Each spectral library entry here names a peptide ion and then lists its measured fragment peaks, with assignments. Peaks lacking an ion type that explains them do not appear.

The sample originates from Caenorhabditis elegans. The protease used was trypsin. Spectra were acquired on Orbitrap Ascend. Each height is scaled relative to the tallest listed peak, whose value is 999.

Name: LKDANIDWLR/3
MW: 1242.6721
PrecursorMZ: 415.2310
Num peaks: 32
86.096 646 L/I immonium
88.040 47 D immonium
158.093 46 y1-17
159.077 49 DA-28 internal
159.091 162 W immonium
175.119 365 y1
187.071 46 DA internal
229.118 36 ID internal
229.132 95 y3-17^2+
242.187 62 b2
271.176 58 y2-17
274.118 44 DW-28 internal
288.203 286 y2
301.115 45 DAN internal
302.113 56 DW internal
339.203 35 b3-18
343.161 61 NID internal
357.214 48 b3
428.250 63 b4
429.209 54 KDAN internal
474.282 999 y3
525.267 222 b5-17
542.293 343 b5
557.293 32 y9-17^2+
565.800 54 y9^2+
571.299 102 y4-18
572.288 43 y4-17
589.309 945 y4
655.378 51 b6
702.391 112 y5
753.375 33 b7-17
770.405 47 b7
Confidence: 0.99